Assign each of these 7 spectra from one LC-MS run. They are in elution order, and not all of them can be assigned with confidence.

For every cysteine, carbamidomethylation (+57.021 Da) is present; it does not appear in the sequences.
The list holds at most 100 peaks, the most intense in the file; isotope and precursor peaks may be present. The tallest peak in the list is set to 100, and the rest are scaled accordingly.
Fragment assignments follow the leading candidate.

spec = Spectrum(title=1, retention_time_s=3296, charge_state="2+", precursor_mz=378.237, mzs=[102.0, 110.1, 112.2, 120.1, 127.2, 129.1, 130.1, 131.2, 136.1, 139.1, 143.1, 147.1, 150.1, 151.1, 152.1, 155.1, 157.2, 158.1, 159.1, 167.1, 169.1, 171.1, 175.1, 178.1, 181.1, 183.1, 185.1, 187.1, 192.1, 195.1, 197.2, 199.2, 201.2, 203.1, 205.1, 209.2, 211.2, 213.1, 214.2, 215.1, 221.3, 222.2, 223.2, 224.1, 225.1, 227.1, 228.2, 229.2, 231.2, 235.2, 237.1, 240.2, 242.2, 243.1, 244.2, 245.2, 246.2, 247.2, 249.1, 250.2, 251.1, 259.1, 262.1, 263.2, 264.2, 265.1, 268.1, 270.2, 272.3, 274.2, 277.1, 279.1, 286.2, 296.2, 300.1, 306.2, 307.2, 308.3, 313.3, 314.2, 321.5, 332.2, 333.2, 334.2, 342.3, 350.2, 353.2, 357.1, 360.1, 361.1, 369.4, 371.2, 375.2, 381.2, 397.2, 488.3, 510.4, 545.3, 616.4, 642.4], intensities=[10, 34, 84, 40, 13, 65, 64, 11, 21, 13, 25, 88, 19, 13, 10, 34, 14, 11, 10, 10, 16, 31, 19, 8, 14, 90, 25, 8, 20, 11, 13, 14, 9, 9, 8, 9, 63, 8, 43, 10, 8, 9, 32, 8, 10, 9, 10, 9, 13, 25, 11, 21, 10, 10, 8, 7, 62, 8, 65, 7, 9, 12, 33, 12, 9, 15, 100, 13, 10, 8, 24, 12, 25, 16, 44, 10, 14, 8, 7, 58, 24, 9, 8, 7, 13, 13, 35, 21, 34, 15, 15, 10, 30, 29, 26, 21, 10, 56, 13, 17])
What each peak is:
  112.2 a1
  147.1 y1
  183.1 a2
  211.2 b2
  240.2 a3
  246.2 y2
  268.1 b3
  369.4 precursor-H2O++
  375.2 y3
  381.2 b4
  488.3 y4
  545.3 y5
  616.4 y6
Assignment: [Delta:H(2)C(2)]-IAGLEVK 0.85
Backbone bonds with an ion: 6 of 6; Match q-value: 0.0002; Measured neutral mass: 754.459 Da; Stretches of unproven order: none

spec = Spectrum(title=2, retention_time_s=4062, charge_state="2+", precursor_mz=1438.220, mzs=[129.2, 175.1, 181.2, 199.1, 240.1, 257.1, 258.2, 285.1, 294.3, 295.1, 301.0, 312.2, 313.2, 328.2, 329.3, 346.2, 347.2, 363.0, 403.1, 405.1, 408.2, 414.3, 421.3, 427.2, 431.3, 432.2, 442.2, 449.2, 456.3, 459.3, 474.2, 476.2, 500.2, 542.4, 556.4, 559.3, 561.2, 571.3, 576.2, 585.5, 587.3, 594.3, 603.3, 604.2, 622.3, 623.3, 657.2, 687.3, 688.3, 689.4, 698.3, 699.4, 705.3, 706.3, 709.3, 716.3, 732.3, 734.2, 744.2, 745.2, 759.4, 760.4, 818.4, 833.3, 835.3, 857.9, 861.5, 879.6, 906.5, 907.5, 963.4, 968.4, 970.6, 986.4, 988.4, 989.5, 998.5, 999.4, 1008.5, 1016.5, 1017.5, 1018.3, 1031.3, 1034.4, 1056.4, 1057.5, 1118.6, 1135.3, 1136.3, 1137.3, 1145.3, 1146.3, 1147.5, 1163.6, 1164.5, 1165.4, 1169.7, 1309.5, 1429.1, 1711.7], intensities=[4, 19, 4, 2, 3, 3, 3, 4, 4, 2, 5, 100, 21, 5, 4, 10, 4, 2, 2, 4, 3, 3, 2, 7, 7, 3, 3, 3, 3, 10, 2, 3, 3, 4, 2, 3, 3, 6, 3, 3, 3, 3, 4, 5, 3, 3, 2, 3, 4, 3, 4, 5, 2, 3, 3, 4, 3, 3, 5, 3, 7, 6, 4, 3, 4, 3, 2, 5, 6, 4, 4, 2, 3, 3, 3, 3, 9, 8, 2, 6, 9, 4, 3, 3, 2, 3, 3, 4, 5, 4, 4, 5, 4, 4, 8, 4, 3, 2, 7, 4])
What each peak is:
  175.1 y1
  240.1 b2-H2O
  258.2 b2
  312.2 y2
  427.2 y3
  456.3 b4
  603.3 b5
  657.2 y5
  688.3 a6
  698.3 b6-H2O
  699.4 b6-NH3
  716.3 b6
  744.2 y6
  745.2 y6 isotope
  861.5 b7-H2O
  879.6 b7
  968.4 y8-NH3
  988.4 a8
  998.5 b8-H2O
  1016.5 b8
  1056.4 y9
  1163.6 b9
Assignment: EKPTFIYHFPASQASLAQISTEDHR with an M+2 precursor 0.90
Backbone bonds with an ion: 13 of 24; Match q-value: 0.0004; Measured neutral mass: 2874.425 Da (M+2 peak); Stretches of unproven order: E1-K2, P3-T4, P10-L16, A17-I19, T21-E22

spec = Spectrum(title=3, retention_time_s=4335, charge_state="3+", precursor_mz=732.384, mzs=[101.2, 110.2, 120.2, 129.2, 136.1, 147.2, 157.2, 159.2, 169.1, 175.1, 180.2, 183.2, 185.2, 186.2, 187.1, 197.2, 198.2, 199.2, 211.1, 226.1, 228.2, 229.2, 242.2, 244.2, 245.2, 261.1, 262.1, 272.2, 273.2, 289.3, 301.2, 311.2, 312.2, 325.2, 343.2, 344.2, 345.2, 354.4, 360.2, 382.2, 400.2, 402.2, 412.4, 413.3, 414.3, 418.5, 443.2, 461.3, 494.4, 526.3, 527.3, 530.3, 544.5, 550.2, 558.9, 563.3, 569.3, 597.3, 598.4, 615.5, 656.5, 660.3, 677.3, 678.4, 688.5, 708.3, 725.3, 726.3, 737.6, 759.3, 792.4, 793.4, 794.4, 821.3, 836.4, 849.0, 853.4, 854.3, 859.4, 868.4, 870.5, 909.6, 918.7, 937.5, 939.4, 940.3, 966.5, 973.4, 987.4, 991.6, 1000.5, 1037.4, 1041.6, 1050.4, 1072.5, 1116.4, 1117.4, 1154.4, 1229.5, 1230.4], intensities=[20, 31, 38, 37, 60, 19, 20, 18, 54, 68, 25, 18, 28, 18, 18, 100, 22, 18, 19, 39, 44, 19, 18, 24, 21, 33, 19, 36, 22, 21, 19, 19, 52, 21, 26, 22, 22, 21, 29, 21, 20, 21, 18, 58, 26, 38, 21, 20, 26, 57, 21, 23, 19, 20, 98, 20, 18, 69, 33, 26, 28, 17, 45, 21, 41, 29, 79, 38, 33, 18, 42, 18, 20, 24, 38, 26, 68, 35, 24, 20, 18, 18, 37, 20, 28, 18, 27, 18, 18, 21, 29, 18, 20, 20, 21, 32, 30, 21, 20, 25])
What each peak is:
  110.2 imm(H)
  120.2 imm(F)
  136.1 imm(Y)
  157.2 y1-H2O
  169.1 a2
  175.1 y1
  197.2 b2
  312.2 y2
  360.2 b3
  413.3 y3
  443.2 b4-H2O
  461.3 b4
  494.4 b8++
  526.3 y4
  527.3 y4 isotope
  558.9 b9++
  597.3 y5
  598.4 y5 isotope
  615.5 b10++
  725.3 y6
  726.3 y6 isotope
  737.6 y12++
  794.4 y13++
  853.4 y7
  854.3 y7 isotope
  859.4 b7
  918.7 y15++
  966.5 y8
  987.4 b8
Assignment: [Delta:H(2)C(2)]-LGYTFNHQELLQQALTHR 0.75
Measured neutral mass: 2194.130 Da

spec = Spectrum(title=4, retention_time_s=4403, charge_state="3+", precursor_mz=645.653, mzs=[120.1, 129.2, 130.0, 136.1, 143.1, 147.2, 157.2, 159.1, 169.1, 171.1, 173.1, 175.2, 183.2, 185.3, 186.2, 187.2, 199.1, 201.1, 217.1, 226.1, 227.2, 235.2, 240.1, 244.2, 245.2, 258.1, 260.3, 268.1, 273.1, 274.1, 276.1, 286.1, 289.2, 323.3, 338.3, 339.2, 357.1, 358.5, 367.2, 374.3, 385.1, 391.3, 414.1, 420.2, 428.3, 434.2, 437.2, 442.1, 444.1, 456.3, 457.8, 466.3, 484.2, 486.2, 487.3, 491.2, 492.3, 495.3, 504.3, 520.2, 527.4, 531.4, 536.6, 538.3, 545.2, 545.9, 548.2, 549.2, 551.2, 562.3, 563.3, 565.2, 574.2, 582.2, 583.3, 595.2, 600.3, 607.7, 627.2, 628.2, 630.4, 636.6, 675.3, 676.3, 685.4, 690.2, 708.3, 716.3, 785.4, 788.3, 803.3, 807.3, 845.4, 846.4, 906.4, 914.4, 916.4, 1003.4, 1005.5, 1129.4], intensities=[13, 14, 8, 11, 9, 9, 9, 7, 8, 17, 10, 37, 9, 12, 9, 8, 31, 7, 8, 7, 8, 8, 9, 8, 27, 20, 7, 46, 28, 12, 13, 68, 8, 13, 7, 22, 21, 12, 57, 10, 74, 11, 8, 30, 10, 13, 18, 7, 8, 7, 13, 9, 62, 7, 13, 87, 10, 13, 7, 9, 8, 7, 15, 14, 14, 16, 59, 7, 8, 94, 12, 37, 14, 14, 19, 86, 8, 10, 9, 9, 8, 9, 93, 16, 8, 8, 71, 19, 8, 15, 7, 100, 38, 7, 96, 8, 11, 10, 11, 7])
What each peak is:
  120.1 imm(F)
  175.2 y1
  245.2 a2
  273.1 b2
  338.3 y7++
  420.2 b3
  434.2 y4
  486.2 b9-H2O++
  491.2 y5
  492.3 y5 isotope
  495.3 b9++
  520.2 a4
  545.2 y6-NH3
  545.9 b10++
  548.2 b4
  549.2 b4 isotope
  562.3 y6
  563.3 y6 isotope
  565.2 b11-H2O++
  574.2 b11++
  627.2 b5-H2O
  675.3 y7
  676.3 y7 isotope
  716.3 b6
  788.3 y8
  803.3 b7
  845.4 y9
  846.4 y9 isotope
  914.4 b8-H2O
  1003.4 y11
  1129.4 b11-H2O
Assignment: [Delta:H(2)C(2)]-VFM[Oxidation]QPASEGTGIIAGGAMR 0.80
Measured neutral mass: 1933.937 Da

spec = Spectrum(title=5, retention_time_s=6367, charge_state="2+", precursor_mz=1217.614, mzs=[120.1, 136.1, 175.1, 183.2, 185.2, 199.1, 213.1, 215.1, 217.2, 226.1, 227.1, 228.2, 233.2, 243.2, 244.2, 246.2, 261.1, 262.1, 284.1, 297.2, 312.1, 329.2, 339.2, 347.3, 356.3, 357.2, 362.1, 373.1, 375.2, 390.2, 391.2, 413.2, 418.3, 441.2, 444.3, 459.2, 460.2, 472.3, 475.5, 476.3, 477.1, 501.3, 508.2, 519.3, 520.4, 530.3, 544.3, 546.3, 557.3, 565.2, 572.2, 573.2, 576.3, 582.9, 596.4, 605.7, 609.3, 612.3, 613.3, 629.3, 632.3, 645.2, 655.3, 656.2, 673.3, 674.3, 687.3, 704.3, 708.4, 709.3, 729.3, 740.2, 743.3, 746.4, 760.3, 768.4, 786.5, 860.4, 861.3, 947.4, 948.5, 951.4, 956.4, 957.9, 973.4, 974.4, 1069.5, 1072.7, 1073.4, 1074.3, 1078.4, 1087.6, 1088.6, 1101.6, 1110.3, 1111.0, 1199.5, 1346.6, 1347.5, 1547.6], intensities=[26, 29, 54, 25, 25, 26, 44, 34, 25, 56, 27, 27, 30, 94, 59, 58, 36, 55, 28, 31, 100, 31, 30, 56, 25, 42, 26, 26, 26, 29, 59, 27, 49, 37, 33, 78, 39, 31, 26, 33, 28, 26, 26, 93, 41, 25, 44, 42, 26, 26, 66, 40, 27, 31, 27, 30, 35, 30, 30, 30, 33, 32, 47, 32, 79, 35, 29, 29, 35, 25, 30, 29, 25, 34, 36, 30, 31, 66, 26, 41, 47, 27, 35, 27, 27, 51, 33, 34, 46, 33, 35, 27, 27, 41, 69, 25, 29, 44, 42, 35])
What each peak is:
  175.1 y1
  215.1 b2
  246.2 y2
  284.1 a3
  312.1 b3
  347.3 y3
  418.3 y4
  501.3 y5-H2O
  508.2 b5-H2O
  519.3 y5
  520.4 y5 isotope
  609.3 y11++
  632.3 y6
  655.3 b6-H2O
  673.3 b6
  674.3 b6 isotope
  729.3 y7-NH3
  746.4 y7
  768.4 b7-H2O
  786.5 b7
  860.4 y8
  861.3 y8 isotope
  973.4 y9
  974.4 b9
  1069.5 b10-H2O
  1087.6 b10
  1088.6 y10
  1110.3 y20++
  1346.6 y12
  1347.5 y12 isotope
Assignment: LTPDVM[Oxidation]LTSIEEDINNLTATAR with an M+1 precursor 0.99
Backbone bonds with an ion: 17 of 21; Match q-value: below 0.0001; From protein: Uncharacterized protein (SPN3US_0028, G5DEC1); Species: Salmonella phage; Measured neutral mass: 2433.213 Da (M+1 peak); Stretches of unproven order: L1-T2, D4-M6, T8-S9

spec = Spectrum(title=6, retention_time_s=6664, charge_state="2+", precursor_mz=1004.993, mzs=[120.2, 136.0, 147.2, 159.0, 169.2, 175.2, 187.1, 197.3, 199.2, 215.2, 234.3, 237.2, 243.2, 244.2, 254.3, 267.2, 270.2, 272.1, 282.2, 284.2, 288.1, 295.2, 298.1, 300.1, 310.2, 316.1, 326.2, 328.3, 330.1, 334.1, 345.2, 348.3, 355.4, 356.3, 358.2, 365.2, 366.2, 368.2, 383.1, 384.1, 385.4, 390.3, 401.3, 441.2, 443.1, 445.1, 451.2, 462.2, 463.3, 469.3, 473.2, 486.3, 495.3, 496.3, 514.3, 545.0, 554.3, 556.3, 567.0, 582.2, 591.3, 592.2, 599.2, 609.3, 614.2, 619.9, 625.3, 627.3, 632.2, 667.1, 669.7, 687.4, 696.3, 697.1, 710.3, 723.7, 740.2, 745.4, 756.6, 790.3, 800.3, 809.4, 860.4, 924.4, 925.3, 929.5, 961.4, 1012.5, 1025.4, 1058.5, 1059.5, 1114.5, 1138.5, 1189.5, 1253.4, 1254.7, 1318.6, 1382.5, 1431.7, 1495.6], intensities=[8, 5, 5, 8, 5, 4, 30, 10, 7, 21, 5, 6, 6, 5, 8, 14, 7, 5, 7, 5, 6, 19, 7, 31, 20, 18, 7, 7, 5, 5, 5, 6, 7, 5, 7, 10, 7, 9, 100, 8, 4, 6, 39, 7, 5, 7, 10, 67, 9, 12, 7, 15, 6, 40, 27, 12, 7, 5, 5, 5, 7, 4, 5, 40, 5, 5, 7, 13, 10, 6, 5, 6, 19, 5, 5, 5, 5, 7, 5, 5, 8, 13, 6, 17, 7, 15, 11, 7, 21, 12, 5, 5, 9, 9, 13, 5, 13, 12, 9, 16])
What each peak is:
  147.2 y1
  159.0 a2
  169.2 b2-H2O
  187.1 b2
  272.1 a3
  282.2 b3-H2O
  300.1 b3
  365.2 y2
  383.1 b4-H2O
  401.3 b4
  462.2 y3
  463.3 y3 isotope
  486.3 a5
  496.3 b5-H2O
  514.3 b5
  591.3 y4-H2O
  609.3 y4
  627.3 b6
  696.3 y5
  697.1 y5 isotope
  809.4 y6
  924.4 y7
  925.3 y7 isotope
  1025.4 y8
  1138.5 y9
  1382.5 y11
  1495.6 y12
Assignment: GELTIIEDLTDLSM[Oxidation]PW[Dioxidation]K 0.90
Backbone bonds with an ion: 14 of 16; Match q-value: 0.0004; From protein: Putative tail sheath protein (SPN3US_0256, G5DEZ9); Species: Salmonella phage; Measured neutral mass: 2007.971 Da; Stretches of unproven order: G1-E2, E7-D8

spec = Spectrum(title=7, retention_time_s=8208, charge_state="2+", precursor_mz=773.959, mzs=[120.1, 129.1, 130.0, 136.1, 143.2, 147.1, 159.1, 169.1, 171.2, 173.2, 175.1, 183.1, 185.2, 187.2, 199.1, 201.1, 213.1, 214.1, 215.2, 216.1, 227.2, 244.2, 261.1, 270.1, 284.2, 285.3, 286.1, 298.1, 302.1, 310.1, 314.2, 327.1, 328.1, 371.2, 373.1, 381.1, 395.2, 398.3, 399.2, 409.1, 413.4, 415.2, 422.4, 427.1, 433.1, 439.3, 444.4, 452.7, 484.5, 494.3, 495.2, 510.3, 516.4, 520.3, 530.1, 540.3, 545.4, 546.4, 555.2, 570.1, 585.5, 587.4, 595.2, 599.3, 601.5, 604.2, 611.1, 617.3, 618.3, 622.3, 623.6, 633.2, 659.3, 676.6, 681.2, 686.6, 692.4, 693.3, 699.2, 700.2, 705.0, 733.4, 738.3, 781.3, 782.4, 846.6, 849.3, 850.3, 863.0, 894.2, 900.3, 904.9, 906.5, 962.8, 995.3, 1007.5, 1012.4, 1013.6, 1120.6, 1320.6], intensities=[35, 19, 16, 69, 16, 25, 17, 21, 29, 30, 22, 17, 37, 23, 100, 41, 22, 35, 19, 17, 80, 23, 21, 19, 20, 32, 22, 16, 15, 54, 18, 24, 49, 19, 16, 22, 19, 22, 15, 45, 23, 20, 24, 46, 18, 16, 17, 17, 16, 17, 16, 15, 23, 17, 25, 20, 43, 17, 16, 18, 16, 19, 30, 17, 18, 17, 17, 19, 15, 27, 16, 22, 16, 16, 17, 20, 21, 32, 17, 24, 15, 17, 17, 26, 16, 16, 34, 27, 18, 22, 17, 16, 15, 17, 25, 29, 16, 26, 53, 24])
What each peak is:
  120.1 imm(F)
  129.1 y1-H2O
  147.1 y1
  199.1 a2
  227.2 b2
  310.1 b3-H2O
  328.1 b3
  373.1 y3
  409.1 b4-H2O
  427.1 b4
  444.4 y4
  540.3 b5
  545.4 y5
  546.4 y5 isotope
  692.4 y6
  738.3 b7-H2O
  1007.5 y9
  1120.6 y10
  1320.6 y12
Assignment: [Delta:H(2)C(2)]-SLTVLDTVFTALLK 0.85
Backbone bonds with an ion: 9 of 13; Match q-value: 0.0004; Measured neutral mass: 1545.903 Da; Stretches of unproven order: S1-L2, D6-V8

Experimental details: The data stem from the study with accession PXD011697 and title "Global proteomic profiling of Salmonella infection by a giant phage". The biological material was derived from Salmonella phage SPN3US. The sample: material: cells; medium: M9CA medium with glucose. Protein digestion was performed with trypsin. Instrument of acquisition: Orbitrap Fusion Lumos. The fragment scans are low resolution (about ±0.5 m/z).